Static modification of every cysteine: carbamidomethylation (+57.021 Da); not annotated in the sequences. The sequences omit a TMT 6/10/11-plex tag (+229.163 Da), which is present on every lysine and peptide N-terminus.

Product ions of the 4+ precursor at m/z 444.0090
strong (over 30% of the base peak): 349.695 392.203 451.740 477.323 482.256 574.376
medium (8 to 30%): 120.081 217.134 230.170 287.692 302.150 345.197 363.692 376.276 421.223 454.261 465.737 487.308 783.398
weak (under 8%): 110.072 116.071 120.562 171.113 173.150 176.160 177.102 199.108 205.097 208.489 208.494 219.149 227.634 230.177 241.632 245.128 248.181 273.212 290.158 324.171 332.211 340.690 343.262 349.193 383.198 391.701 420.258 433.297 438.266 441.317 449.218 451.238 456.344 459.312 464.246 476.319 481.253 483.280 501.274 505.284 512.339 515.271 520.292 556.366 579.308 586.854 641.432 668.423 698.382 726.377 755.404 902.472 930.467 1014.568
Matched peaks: 110.072 [imm H] | 120.081 [imm F] | 171.113 [int(VA)] | 177.102 [int(FG-CO)] | 199.108 [int(PT)] | 205.097 [int(FG)] | 217.134 [int(PF-CO)] | 230.170 [intact tag] | 241.632 [b2^2+] | 245.128 [int(PF)] | 287.692 [y3^2+] | 290.158 [b3^2+] | 302.150 [int(PFG)] | 345.197 [b1] | 363.692 [b4^2+] | 376.276 [y1] | 383.198 [b5-H2O^2+] | 392.203 [b5^2+] | 449.218 [int(PFGF)] | 451.238 [int(FGFV)] | 454.261 [a2] | 459.312 [y2-H2O] | 464.246 [b2-H2O] | 465.737 [b6^2+] | 477.323 [y2] | 482.256 [b2] | 515.271 [b7^2+] | 556.366 [y3-H2O] | 574.376 [y3] | 579.308 [b3] | 698.382 [a4] | 726.377 [b4] | 755.404 [a5] | 783.398 [b5] | 902.472 [a6] | 930.467 [b6]
Peptide matches:
#1 DHPFGFVAVPTK (0.99)
Formula: C79[13C]8H131N17[15N]2O20; Explained intensity: 72%; Bonds covered: 10 of 11; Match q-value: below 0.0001

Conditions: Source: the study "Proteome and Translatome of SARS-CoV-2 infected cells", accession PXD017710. The biological source of the sample is Homo sapiens. Sample details: run type: fraction series; material: cells; fraction: 6. Enzyme: trypsin. Instrument and fragmentation method: Q Exactive HF, HCD.